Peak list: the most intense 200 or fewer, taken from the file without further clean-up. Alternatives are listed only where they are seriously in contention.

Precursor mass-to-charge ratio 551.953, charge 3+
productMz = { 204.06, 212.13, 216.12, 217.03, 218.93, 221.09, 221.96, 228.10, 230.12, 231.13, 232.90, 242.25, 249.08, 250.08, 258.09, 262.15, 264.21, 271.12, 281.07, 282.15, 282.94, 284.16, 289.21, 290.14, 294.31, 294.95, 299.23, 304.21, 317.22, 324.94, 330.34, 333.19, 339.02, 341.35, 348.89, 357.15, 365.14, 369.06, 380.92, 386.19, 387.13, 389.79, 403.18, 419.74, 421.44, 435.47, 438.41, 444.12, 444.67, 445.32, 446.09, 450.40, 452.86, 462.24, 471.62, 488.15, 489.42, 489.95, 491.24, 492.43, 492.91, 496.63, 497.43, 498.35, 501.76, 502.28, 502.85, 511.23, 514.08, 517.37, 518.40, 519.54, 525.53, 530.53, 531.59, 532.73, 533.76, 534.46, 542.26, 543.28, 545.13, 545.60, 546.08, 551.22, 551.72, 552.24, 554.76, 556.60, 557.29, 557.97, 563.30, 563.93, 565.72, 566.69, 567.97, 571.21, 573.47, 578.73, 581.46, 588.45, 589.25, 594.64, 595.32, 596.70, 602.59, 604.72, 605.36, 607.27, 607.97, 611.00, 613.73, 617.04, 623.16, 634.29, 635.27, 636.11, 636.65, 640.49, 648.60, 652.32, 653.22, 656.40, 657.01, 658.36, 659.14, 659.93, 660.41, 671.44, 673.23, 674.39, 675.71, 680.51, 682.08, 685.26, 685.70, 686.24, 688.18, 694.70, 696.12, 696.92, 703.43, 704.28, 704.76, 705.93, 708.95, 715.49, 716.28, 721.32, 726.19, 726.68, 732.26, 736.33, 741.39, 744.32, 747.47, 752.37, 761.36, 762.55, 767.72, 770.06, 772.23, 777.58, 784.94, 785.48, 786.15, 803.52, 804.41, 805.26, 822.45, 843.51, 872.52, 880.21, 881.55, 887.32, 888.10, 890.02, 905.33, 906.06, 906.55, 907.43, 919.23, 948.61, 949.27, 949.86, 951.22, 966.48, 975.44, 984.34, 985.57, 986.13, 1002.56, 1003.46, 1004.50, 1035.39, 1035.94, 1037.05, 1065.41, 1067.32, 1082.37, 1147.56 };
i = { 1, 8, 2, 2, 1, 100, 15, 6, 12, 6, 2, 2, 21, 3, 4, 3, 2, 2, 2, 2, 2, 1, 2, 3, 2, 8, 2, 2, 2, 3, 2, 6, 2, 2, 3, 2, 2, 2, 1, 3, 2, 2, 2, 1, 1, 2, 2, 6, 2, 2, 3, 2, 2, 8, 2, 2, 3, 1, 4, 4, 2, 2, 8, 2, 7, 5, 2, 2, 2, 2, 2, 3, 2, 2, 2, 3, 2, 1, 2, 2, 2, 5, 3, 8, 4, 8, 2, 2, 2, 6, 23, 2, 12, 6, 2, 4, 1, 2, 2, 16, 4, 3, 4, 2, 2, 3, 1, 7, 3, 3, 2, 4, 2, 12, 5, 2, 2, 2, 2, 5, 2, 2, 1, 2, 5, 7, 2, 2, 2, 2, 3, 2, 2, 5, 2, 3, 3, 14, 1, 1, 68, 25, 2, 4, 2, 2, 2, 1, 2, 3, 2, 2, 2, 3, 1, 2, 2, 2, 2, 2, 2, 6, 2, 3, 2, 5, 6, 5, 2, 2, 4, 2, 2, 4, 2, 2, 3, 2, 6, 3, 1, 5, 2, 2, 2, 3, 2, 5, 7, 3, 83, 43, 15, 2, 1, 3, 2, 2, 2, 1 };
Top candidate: TFSSTKPTGLATEASR - confident, 99%
Molecular formula: C70H116N20O26
Share of listed intensity explained: 41%
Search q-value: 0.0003
Observed mass: 1652.837 Da
Order not fixed by the main ion series: T1-F2, P7-T8, G9-L10, S15-R16
Peak annotations:
- 262.15: y2
- 333.19: y3
- 462.24: y4
- 563.30: y5
- 634.29: y6
- 804.41: y8
- 1002.56: y10
- 565.72: y11^2
- 703.43: y14^2
- 249.08: b2
- 212.13: b4^2
- 652.32: b6
- 221.09: a2
- 653.22: b6 M+1
- 1003.46: y10 M+1

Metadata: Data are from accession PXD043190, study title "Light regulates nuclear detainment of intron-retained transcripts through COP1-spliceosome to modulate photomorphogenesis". Source organism: Arabidopsis thaliana. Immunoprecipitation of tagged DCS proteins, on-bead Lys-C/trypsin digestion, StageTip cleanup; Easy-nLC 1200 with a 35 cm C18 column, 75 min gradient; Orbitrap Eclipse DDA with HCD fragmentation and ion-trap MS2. Conditions of this sample: genotype: DCS5 overexpression (YFP tag); treatment: immunoprecipitation bait DCS5 (YFP tag). Protease used: trypsin. MS/MS fragmentation: HCD. Expect fragment mass errors of up to 0.5 m/z.